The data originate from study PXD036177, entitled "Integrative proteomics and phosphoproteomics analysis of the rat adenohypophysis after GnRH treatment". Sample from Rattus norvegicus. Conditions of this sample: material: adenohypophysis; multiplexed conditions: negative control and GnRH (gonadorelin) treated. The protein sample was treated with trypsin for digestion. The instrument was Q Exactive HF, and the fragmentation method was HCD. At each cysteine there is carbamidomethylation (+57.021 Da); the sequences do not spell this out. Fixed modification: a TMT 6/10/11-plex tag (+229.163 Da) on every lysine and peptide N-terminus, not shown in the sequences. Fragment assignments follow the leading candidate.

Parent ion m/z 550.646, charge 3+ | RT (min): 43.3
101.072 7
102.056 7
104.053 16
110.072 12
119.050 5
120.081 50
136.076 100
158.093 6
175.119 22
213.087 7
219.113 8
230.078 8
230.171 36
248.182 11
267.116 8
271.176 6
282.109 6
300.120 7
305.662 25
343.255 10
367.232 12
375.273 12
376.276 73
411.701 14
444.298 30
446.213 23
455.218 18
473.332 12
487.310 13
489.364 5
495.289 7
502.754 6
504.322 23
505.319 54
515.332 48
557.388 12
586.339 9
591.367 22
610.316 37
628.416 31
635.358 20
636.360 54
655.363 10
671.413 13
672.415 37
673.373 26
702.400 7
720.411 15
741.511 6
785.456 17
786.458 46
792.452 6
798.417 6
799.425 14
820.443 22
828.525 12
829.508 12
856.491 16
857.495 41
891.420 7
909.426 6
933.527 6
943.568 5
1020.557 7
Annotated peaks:
175.119	y1
444.298	y4
515.332	y5
628.416	y6
828.525	y8
943.568	y9
367.232	b1
495.289	b2
610.316	b3
305.662	b3^2
411.701	b5^2
909.426	b6
455.218	b6^2
158.093	y1-17
271.176	y2-17
891.420	b6-18
446.213	b6-18^2
502.754	b7-18^2
282.109	PDS-18 internal
300.120	PDS internal
101.072	imm(Q)
110.072	imm(H)
230.171	cleaved tag
Shortlist:
#1 HQDPDSLIAGVLR (very high)
Modified residues: only the fixed ones
Elemental formula: C69[13C]4H121N20[15N]O22
Theoretical neutral mass: 1648.9100 Da
Bonds covered: 10 of 12
Taxon: Rattus norvegicus